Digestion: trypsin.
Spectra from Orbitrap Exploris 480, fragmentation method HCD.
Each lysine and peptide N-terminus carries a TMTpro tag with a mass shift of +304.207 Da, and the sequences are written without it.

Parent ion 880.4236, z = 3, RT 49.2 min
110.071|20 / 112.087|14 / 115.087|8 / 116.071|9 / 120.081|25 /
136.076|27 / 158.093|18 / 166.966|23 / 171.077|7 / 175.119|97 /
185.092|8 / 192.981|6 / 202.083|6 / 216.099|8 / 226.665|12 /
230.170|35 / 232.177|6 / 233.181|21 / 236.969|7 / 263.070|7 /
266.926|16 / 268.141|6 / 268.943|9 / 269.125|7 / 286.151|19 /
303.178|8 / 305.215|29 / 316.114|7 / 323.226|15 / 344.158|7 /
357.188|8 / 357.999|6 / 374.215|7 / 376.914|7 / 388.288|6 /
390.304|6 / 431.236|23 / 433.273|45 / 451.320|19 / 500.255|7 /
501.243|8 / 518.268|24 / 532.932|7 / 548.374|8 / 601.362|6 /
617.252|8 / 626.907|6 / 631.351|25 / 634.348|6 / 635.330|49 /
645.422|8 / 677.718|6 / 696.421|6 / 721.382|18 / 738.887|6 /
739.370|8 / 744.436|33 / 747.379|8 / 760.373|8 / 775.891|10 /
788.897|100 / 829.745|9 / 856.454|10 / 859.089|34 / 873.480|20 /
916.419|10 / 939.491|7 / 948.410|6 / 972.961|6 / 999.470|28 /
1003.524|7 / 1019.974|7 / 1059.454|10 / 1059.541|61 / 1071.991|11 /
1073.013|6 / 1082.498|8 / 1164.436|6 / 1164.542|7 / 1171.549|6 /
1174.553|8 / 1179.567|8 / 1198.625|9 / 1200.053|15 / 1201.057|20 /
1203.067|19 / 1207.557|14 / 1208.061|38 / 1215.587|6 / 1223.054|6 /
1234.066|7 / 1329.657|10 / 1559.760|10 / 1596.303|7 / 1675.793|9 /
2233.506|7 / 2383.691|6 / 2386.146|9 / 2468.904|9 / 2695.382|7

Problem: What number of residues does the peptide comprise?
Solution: The peptide has 20 residues.

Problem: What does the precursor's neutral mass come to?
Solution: From (m/z − 1.00728) × 3 we get 2638.249 Da.

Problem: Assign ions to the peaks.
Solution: [(175.12, "y1+ +R"), (303.18, "y2+ +Q"), (374.22, "y3+ +A"), (431.24, "y4+ +G"), (518.27, "y5+ +S"), (631.35, "y6+ +L"), (744.44, "y7+ +I"), (873.48, "y8+ +E"), (1059.54, "y10+ +GE"), (747.38, "y13++ +FMR"), (433.27, "b1+ +Q"), (634.35, "b3+ +SN"), (721.38, "b4+ +S"), (999.47, "b6+ +YD"), (948.41, "b13++"), (158.09, "y1-NH3+"), (286.15, "y2-NH3+"), (357.19, "y3-NH3+"), (500.26, "y5-H2O+"), (501.24, "y5-NH3+"), (856.45, "y8-NH3+"), (1198.63, "y11-NH3+"), (1329.66, "y12-NH3+"), (859.09, "p-CH4SO+++"), (216.10, "internal SGA"), (316.11, "internal GEE"), (344.16, "internal SGAQ"), (112.09, "imm. R-NH3"), (120.08, "imm. F"), (136.08, "imm. Y"), (305.22, "cleaved tag")]

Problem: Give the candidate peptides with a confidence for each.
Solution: QSNSYDM[Oxidation]FMRGEEILSGAQR
Match probability: 0.98

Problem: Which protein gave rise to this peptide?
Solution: Aspartate--tRNA ligase, cytoplasmic (DARS1, P14868), residues 412 to 431.